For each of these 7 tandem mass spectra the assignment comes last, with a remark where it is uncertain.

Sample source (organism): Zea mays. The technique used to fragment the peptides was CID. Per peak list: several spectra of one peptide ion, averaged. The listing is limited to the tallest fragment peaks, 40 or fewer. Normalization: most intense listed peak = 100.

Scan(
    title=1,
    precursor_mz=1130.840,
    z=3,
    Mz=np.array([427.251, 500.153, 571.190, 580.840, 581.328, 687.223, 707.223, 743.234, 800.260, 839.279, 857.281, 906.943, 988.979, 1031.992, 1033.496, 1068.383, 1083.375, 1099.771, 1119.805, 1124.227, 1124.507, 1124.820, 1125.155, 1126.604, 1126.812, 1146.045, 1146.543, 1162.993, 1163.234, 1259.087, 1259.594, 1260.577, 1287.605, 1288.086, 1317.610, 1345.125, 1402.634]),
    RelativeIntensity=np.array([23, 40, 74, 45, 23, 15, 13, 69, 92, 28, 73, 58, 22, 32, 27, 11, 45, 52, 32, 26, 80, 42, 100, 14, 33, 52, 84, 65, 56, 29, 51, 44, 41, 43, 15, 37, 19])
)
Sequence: QSGEDADGGGPEPMSYGDM(ox)FWAVHPGGPAILTK - 50%; else QSGEDADGGGPEPMSYGDMFW(ox)AVHPGGPAILTK - 10%; else something unlisted - 40%
The site of the modification is ambiguous.
Fragment assignments (top candidate):
427.25  y9²⁺
580.84  y12²⁺
906.94  y17²⁺
1031.99  y19²⁺
1146.05  y21²⁺
1259.09  y23²⁺
1287.61  y24²⁺
500.15  b5-NH3
571.19  b6-NH3
743.23  b8-NH3
800.26  b9-NH3
857.28  b10-NH3
1083.38  b12-NH3
1124.82  precursor-H2O³⁺
1125.16  precursor-NH3³⁺
1146.54  y21²⁺ 13C
1259.59  y23²⁺ 13C
1288.09  y24²⁺ 13C

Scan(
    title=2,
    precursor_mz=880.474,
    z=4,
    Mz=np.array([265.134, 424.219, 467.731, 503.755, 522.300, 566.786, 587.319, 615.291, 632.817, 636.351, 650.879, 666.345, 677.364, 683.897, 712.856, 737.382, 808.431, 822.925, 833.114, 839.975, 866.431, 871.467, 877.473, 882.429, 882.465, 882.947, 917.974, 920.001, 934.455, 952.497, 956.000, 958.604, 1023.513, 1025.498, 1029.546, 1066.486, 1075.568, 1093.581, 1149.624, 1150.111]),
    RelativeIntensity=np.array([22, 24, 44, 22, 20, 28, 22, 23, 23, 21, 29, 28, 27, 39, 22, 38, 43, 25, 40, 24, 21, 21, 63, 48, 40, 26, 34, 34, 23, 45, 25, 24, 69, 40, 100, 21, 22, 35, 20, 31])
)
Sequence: TINHSLAAGSAPTLQFASGESLHGVNPIILYIAR - 90%
PTMs: none
Chemical formula: C158H252N44O47
Fragment assignments:
522.30  y4
958.60  y8
920.00  y17²⁺
1149.62  y21²⁺
666.35  b6
737.38  b7
808.43  b8
1023.51  b11
424.22  b9-H2O²⁺
934.46  b10-H2O
467.73  b10-H2O²⁺
503.76  b11-NH3²⁺
587.32  internal PTLQF
1150.11  y21²⁺ 13C

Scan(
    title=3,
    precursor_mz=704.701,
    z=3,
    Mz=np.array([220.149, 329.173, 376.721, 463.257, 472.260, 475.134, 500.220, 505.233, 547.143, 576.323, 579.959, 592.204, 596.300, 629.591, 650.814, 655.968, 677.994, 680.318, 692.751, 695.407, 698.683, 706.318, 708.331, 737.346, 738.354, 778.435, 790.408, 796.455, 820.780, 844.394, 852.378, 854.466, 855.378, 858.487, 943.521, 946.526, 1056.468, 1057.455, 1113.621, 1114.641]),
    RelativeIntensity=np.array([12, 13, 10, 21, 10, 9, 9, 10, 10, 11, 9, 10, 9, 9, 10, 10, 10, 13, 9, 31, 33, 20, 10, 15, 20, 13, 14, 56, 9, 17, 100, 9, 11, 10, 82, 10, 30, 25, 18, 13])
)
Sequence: RPLISGATFLGFN(deam)GGYGDLR - 90%
PTMs: deamidation on N13
Chemical formula: C96H146N26O28
Fragment assignments:
680.32  y6
737.35  y7
852.38  y8
500.22  y9²⁺
1056.47  y10
695.41  b7
796.46  b8
943.52  b9
472.26  b9²⁺
1113.62  b11
778.44  b8-H2O
463.26  b9-H2O²⁺
698.68  precursor-H2O³⁺
329.17  internal ISGA
1057.46  y10 13C
1114.64  b11 13C

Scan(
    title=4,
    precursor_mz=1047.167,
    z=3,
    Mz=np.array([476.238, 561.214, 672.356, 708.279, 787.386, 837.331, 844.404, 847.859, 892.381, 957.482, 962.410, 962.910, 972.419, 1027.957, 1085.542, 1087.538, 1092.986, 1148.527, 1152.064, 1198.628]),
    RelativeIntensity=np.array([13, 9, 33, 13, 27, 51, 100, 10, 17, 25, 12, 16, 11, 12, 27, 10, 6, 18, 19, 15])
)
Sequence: SGWTEFEPQTAETTFASAIQIGDPVSVDR - 90%
PTMs: none
Chemical formula: C138H207N35O49
Fragment assignments:
476.24  y4
672.36  y6
787.39  y7
844.40  y8
957.48  y9
1085.54  y10
1198.63  y11
1152.06  y22²⁺
561.21  b5
708.28  b6
837.33  b7

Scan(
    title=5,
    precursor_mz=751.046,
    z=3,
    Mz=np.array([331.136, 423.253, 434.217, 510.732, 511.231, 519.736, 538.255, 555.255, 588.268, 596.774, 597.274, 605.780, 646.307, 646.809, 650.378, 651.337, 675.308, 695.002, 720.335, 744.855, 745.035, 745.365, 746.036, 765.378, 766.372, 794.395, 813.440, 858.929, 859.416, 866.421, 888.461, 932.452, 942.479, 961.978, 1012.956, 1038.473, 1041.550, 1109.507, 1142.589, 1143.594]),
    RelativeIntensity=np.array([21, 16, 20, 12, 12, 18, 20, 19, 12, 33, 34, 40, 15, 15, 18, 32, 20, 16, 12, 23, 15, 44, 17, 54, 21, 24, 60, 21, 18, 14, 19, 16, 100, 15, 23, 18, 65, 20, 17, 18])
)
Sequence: THALDLNTGDATVEYNLYIK - 99%
PTMs: none
Chemical formula: C100H155N25O34
Fragment assignments:
423.25  y3
650.38  y5
813.44  y6
942.48  y7
1041.55  y8
1142.59  y9
538.26  b5
651.34  b6
765.38  b7
866.42  b8
1038.47  b10
519.74  b10²⁺
1109.51  b11
555.26  b11²⁺
605.78  b12²⁺
510.73  b10-H2O²⁺
596.77  b12-H2O²⁺
646.31  b13-H2O²⁺
745.04  precursor-H2O³⁺
745.37  precursor-NH3³⁺
511.23  b10-H2O²⁺ 13C
597.27  b12-H2O²⁺ 13C
646.81  b13-H2O²⁺ 13C
766.37  b7 13C
1143.59  y9 13C

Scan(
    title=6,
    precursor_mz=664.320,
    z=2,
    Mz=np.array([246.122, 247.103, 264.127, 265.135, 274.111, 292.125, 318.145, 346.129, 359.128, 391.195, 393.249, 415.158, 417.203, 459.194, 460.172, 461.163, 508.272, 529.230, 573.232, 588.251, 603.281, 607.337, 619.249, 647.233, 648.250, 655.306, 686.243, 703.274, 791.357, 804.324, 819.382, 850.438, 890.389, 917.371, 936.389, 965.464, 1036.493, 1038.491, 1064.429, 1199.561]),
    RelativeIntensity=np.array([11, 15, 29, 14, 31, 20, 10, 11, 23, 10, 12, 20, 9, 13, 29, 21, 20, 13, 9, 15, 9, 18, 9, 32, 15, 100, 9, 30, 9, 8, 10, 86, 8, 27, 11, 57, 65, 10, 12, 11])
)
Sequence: QYADWGVDFVK - 99%
PTMs: none
Chemical formula: C63H86N14O18
Fragment assignments:
393.25  y3
508.27  y4
607.34  y5
850.44  y7
965.46  y8
1036.49  y9
1199.56  y10
292.13  b2
417.20  y7-NH3²⁺
274.11  b2-H2O
460.17  b4-H2O
461.16  b4-NH3
647.23  b5-NH3
703.27  b6-H2O
917.37  b8-H2O
1064.43  b9-H2O
264.13  a2
655.31  precursor-H2O²⁺
359.13  internal DWG

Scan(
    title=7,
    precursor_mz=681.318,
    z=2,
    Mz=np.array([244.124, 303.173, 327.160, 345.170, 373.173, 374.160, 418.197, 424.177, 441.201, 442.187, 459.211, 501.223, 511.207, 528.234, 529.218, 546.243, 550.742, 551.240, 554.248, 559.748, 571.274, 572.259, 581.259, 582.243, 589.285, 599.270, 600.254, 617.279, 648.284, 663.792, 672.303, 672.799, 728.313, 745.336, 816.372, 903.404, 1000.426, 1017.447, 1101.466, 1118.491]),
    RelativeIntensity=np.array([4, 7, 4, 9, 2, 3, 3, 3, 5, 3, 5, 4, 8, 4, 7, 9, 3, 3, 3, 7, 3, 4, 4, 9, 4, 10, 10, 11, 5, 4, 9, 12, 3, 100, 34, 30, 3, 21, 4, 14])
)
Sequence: SGVTNSAPTEDQR - 99%
PTMs: none
Chemical formula: C53H88N18O24
Fragment assignments:
303.17  y2
418.20  y3
648.28  y5
745.34  y6
373.17  y6²⁺
816.37  y7
903.40  y8
1017.45  y9
1118.49  y10
559.75  y10²⁺
244.12  b3
345.17  b4
459.21  b5
546.24  b6
617.28  b7
728.31  y6-NH3
1000.43  y9-NH3
1101.47  y10-NH3
550.74  y10-H2O²⁺
551.24  y10-NH3²⁺
327.16  b4-H2O
441.20  b5-H2O
442.19  b5-NH3
528.23  b6-H2O
529.22  b6-NH3
599.27  b7-H2O
600.25  b7-NH3
589.29  a7
672.30  precursor-H2O²⁺
672.80  precursor-NH3²⁺
374.16  internal TNSA